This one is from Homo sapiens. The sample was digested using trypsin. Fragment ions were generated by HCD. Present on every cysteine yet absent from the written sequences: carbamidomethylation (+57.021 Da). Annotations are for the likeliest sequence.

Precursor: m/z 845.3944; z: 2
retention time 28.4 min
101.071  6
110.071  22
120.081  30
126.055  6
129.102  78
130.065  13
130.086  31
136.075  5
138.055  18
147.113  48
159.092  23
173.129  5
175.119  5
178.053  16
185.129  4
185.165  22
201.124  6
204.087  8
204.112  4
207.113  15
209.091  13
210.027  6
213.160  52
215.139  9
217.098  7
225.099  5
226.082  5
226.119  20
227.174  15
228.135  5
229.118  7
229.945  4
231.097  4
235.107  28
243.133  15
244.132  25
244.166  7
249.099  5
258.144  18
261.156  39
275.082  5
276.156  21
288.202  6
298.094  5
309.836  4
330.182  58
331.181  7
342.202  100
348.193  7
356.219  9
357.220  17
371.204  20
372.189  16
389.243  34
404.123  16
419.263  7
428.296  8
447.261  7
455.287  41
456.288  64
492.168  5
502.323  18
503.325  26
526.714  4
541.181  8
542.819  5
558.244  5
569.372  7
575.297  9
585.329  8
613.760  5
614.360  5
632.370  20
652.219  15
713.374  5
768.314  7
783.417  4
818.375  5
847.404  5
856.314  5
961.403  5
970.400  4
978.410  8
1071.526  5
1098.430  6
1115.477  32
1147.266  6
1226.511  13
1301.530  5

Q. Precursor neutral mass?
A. That works out to 1688.774 Da: (m/z − 1.00728) × 2.

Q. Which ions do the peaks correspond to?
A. 101.071 = imm(Q) | 110.071 = imm(H) | 120.081 = imm(F) | 129.102 = y1-H2O | 130.086 = y1-NH3 | 147.113 = y1 | 159.092 = imm(W) | 207.113 = a2 | 217.098 = b2-H2O | 235.107 = b2 | 244.132 = y2-NH3 | 261.156 = y2 | 330.182 = b3-H2O | 348.193 = b3 | 371.204 = y3-H2O | 372.189 = y3-NH3 | 404.123 = internal CNE | 419.263 = a4 | 447.261 = b4 | 541.181 = internal HCNE | 558.244 = b9++ | 575.297 = y4 | 613.760 = y9-NH3++ | 818.375 = y6 | 978.410 = y7 | 1098.430 = y8-NH3 | 1115.477 = b9 | 1226.511 = y9-NH3

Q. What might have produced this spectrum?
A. FSLVQHCNEWQNK
ID confidence: near certain
Next best: -

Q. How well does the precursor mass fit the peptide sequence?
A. The error is +0.8 ppm relative to the theoretical m/z of 845.3937.

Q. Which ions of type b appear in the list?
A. b2, b3, b4 and b9.

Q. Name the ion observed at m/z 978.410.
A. The ion y7 gives the peak at m/z 978.410; it corresponds to the last 7 residues (CNEWQNK), charge 1+.